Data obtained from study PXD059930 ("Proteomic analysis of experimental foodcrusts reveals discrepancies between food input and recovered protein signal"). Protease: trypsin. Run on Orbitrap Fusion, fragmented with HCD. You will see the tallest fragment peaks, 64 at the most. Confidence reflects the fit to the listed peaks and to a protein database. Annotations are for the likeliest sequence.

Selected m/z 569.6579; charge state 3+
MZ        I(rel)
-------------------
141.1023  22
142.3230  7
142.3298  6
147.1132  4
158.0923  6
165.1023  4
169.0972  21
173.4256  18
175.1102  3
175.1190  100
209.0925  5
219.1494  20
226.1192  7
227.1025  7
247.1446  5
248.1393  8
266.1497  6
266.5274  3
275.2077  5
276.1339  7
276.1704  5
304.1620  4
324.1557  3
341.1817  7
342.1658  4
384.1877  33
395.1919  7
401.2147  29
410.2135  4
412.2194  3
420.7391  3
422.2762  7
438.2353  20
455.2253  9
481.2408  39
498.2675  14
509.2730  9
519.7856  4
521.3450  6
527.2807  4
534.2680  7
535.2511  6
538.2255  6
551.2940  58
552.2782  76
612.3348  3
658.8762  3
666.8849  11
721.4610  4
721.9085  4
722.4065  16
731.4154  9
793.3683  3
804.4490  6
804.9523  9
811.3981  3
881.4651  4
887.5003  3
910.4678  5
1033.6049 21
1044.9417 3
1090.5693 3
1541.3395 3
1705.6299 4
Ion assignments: {"147.11": "y1", "275.21": "y2", "422.28": "y3", "521.35": "y4", "721.46": "y6", "1033.60": "y9", "666.88": "y12²⁺", "804.45": "y14²⁺", "247.14": "b2", "721.91": "y13-H2O²⁺", "722.41": "y13-NH3²⁺", "219.15": "a2", "804.95": "y14²⁺ iso1"}
Call: VFQGNKPTNSIVFKK (0.90)
Modified residues: none
Mass error: +0.2 ppm
Matched intensity: 16%
Source protein: Glucose-6-phosphate isomerase (LOC106587569, A0A1S3PV75)
Location: 466-480
Organism: Salmo salar
Order not fixed by the main ion series: G4-K6, P7-N9, S10-I11